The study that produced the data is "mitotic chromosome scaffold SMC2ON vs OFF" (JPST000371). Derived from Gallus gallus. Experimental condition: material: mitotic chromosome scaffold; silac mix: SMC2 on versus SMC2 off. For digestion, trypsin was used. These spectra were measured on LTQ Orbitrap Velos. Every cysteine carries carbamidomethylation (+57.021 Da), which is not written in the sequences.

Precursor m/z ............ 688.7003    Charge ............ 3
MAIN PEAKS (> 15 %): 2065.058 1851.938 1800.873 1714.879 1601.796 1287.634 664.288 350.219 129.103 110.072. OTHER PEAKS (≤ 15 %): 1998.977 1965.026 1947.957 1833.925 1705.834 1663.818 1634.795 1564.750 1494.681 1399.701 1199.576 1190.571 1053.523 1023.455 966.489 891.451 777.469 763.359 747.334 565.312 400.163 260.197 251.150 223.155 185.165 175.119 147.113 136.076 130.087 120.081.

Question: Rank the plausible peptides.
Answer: VIHLSNLPHSGYSDNAVLK
Assignment confidence: 99%

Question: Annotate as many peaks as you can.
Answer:
110.072  imm H
129.103  y1-H2O
130.087  y1-NH3
136.076  imm Y
147.113  y1
185.165  a2
223.155  internal-IH-CO
251.150  internal-IH
260.197  y2
350.219  b3
777.469  b7
891.451  y8-H2O
966.489  y9
1053.523  y10
1190.571  y11
1287.634  y12
1601.796  y15
1634.795  b15
1705.834  b16
1714.879  y16
1833.925  y17-H2O
1851.938  y17
1965.026  y18

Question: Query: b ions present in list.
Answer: b3, b7, b15 and b16.

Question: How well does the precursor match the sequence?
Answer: Theoretical m/z 688.7006; mass error -0.4 ppm.